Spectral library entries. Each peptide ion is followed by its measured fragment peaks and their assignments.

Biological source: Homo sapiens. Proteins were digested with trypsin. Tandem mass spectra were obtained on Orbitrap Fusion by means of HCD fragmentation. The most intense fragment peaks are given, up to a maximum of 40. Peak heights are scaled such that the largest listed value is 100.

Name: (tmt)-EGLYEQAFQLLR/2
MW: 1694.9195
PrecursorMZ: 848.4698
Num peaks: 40
120.081 19 immonium F
173.455 8
175.119 43 y(1)
230.170 37 intact tag
271.177 8 y(2)-17
331.218 16 a(1)
359.213 33 b(1)
416.234 18 b(2)
475.246 11
501.324 16 a(3)
510.764 20
529.316 28 b(3)
692.383 28 b(4)
716.383 12
747.452 10 y(6)
773.405 11
821.426 31 b(5)
832.942 17
839.462 17 p-18^2
839.961 26 p-17^2
875.511 28 y(7)
882.477 16
896.473 30
919.479 10
949.483 28 b(6)
970.007 14
998.519 10
1004.557 18 y(8)
1020.521 41 b(7)
1062.549 8
1167.605 45
1280.704 8 y(10)
1295.649 23 b(9)
1337.722 44 y(11)
1408.735 12 b(10)
1466.766 16
1521.794 14
1537.803 41
1538.803 100
1541.811 41
Chance of being right: 0.99

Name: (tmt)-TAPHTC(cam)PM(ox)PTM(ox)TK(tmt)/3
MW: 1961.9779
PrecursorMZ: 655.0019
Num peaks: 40
173.454 13
173.463 12
230.170 17 intact tag
245.095 38 PM(ox) internal
248.181 13
318.687 30 b(4)^2
360.205 25 b(5)-18^2
369.211 28 b(5)^2
376.275 19 y(1)
394.715 16
402.255 37 b(2)
411.733 29 y(5)^2
426.223 15
435.228 30
440.220 22 b(6)-18^2
449.226 39 b(6)^2
477.323 21 y(2)
497.754 19 b(7)^2
501.778 25 y(7)-64^2
533.777 20 y(7)^2
539.271 27
560.360 21 y(3)-64
571.270 32 b(8)^2
578.985 22
579.318 34
608.372 14 a(4)
612.334 39
624.361 13 y(3)
633.668 41 p-64^3
636.368 39 b(4)
646.862 12
661.409 16 y(4)-64
737.416 21 b(5)
758.462 100 y(5)-64
806.436 13
822.460 87 y(5)
869.450 23 a(6)
897.445 33 b(6)
938.552 25
1002.550 28 y(7)-64
Chance of being right: 0.99

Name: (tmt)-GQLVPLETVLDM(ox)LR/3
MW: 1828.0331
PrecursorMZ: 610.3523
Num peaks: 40
173.128 4
173.458 13
175.119 5 y(1)
183.149 22 PL-28 internal
211.144 17 PL internal
239.095 9
285.009 4
299.061 7
314.205 7 TVL internal
340.186 15 PLE internal
355.070 32
371.240 6 y(3)-64
415.250 32 b(2)
423.223 13
435.238 5 y(3)
441.234 4 PLET internal
486.266 8 y(4)-64
500.339 14 a(3)
528.334 77 b(3)
550.265 13 y(4)
599.351 18 y(5)-64
599.408 11 a(4)
627.403 100 b(4)
663.349 31 y(5)
698.420 7 y(6)-64
762.416 8 y(6)
799.467 16 y(7)-64
837.542 8 b(6)
863.466 17 y(7)
910.502 4
928.511 16 y(8)-64
966.581 7 b(7)
974.493 4 y(8)-18
992.509 17 y(8)
1041.592 6 y(9)-64
1049.619 5 b(8)-18
1105.591 6 y(9)
1120.631 3
1138.646 20 y(10)-64
1202.646 11 y(10)
Chance of being right: 0.99

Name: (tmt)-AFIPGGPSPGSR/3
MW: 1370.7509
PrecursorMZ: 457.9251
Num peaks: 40
110.071 29
120.081 22 immonium F
155.082 20 PG internal
173.452 7
173.461 26
175.119 31 y(1)
208.617 8 y(4)^2
212.103 17 PGG internal
230.170 28 intact tag
248.181 45
301.207 29 b(1)
376.276 41
399.198 11 y(4)-17
406.206 10 y(9)^2
416.225 46 y(4)
420.281 17 a(2)
430.288 10
448.276 100 b(2)
456.271 34
473.329 9
475.344 24
491.790 29
503.257 17 y(5)
533.365 20 a(3)
534.330 9
548.332 18
559.327 16
561.360 78 b(3)
562.303 7
582.842 12
593.349 12
600.310 30 y(6)
657.332 24 y(7)
698.357 8
714.353 53 y(8)
715.435 9 b(5)
757.410 8
759.415 11
772.457 14 b(6)
811.406 19 y(9)
Chance of being right: 0.99